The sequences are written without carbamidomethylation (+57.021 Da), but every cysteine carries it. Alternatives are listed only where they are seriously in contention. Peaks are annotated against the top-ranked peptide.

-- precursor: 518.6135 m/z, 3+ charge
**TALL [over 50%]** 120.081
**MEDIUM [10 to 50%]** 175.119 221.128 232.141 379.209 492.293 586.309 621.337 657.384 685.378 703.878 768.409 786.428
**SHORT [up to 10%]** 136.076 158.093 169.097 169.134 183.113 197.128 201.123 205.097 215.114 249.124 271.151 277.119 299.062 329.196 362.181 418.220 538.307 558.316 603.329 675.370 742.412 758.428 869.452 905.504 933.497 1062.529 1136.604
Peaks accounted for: 175.119 is y1 +R; 232.141 is y2 +G; 379.209 is y3 +F; 492.293 is y4 +L; 621.337 is y5 +E; 768.409 is y6 +F; 869.452 is y7 +T; 1136.604 is y10 +PAV; 675.370 is y12^2 +GR; 703.878 is y13^2 +G; 205.097 is b2 +FG; 418.220 is b4 +GR; 586.309 is b6 +PA; 685.378 is b7 +V; 786.428 is b8 +T; 933.497 is b9 +F; 1062.529 is b10 +E; 158.093 is y1-17; 215.114 is y2-17; 362.181 is y3-17; 603.329 is y5-18; 558.316 is a6; 657.384 is a7; 758.428 is a8; 905.504 is a9; 169.097 is internal PA; 183.113 is internal VT-18; 201.123 is internal VT; 221.128 is internal TF-28; 249.124 is internal TF; 271.151 is internal GGR; 277.119 is internal FE; 120.081 is imm F
Call: FGGRPAVTFELFGR
Confidence: confident, 99%
Competing matches: none found
Chemical formula: C73H108N20O18; Cleavages seen: 11 of 13; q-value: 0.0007; Precursor neutral mass: 1552.819 Da; Termini: one end was not made by the enzyme; Order not fixed by the main ion series: G3-R4, P5-A6

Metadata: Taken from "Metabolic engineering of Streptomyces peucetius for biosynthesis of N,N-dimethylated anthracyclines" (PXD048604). Sample species: Streptomyces peucetius subsp. caesius. The digest was prepared with trypsin. Instrument and fragmentation method: Q Exactive HF, HCD.